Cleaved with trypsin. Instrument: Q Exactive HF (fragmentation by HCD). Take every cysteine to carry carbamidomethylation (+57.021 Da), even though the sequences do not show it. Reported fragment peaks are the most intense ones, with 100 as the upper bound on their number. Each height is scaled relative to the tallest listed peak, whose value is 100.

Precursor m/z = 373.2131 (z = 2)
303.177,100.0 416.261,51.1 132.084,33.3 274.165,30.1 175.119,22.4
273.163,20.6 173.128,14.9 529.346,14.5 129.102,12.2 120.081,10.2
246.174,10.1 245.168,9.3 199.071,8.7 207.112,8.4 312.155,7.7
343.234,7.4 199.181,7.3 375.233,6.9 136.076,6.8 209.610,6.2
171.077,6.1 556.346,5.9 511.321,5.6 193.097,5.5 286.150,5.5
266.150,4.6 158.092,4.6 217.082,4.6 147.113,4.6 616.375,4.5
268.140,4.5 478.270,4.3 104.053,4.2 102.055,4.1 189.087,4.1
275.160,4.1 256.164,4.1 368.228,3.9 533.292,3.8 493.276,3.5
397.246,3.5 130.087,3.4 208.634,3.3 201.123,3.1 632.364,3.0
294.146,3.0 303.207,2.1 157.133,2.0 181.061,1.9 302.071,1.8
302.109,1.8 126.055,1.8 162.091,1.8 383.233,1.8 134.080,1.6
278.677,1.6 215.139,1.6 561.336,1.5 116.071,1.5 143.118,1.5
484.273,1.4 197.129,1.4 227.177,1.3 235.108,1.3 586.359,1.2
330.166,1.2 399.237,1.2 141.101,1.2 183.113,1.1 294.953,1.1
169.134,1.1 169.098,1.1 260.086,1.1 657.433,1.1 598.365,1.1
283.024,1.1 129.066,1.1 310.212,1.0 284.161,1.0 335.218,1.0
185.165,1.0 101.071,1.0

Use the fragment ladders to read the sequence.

The precursor appears at m/z 373.2131 with charge 2+; its neutral mass is 744.412 Da.

y ladder, starting at 19.018 for water plus a proton, read from the C-terminus:
y1 175.119: +156.101 = R
y(n) 303.177: +128.058 = a gap consistent with Q, or A + G
y(n) 416.261: +113.084 = L/I
y(n) 529.346: +113.085 = L/I
y(n) 616.375: +87.029 = S
Step from the final y ion to the whole peptide (MH+): 129.04 = E

b series (read from the N-terminus; start 1.007, a proton):
b2 217.082: +216.075 = a gap consistent with D + T, or E + S
b3 330.166: +113.084 = L/I

These singly charged ions give only part of the sequence: ESLL[128.058]R. L = Leu or Ile.

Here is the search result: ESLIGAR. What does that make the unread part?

128.058: GA, 128.059 by calculation
Calculated mass 744.413 Da; observed 744.412 Da.

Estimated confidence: confident, 99%
Fragment matches: 101.071 GA-CO internal, 102.055 a1, 129.066 GA internal, 158.092 y1-NH3, 173.128 SL-CO internal, 175.119 y1, 183.113 SL-H2O internal, 189.087 a2, 199.071 b2-H2O, 199.181 LI-CO internal, 201.123 SL internal, 208.634 y4++, 217.082 b2, 227.177 LI internal, 286.150 y3-NH3, 303.177 y3, 312.155 b3-H2O, 330.166 b3, 399.237 y4-NH3, 416.261 y4, 529.346 y5, 598.365 y6-H2O, 616.375 y6